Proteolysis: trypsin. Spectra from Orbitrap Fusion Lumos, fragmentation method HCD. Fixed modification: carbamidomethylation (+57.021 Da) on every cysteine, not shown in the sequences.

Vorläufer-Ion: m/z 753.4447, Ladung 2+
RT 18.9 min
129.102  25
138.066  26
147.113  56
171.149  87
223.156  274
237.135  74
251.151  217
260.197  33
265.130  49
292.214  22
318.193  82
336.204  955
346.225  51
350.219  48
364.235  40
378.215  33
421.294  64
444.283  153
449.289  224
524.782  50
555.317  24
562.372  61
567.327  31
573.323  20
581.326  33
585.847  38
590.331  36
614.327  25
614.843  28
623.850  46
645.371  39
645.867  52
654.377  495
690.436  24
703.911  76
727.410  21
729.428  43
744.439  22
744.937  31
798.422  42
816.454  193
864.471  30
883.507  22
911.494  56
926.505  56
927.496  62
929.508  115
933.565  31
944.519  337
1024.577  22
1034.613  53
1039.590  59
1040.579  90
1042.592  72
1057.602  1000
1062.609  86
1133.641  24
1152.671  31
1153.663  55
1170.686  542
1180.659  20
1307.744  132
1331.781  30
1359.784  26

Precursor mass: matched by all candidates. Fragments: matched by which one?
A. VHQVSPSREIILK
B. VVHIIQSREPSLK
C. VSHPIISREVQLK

VVHIIQSREPSLK (B).

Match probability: 99%
Fragment annotation:
ion	m/z
y1-H2O	129.102
y1	147.113
a2	171.149
internal HI-CO	223.156
internal VH	237.135
internal HI	251.151
y2	260.197
b3-H2O	318.193
b3	336.204
internal VHI	350.219
internal HII	364.235
a4	421.294
y4	444.283
b4	449.289
y5-H2O	555.317
b5	562.372
y5	573.323
y10^2	585.847
b11-H2O^2	614.843
b11^2	623.850
y11-H2O^2	645.371
y11-NH3^2	645.867
y11^2	654.377
b6	690.436
y12^2	703.911
y6	729.428
p-H2O^2	744.439
p-NH3^2	744.937
y7	816.454
y8-H2O	926.505
y8-NH3	927.496
b8	933.565
y8	944.519
a9	1034.613
y9-H2O	1039.590
y9-NH3	1040.579
y9	1057.602
b9	1062.609
y10-H2O	1152.671
y10-NH3	1153.663
y10	1170.686
y11	1307.744
a12	1331.781
b12	1359.784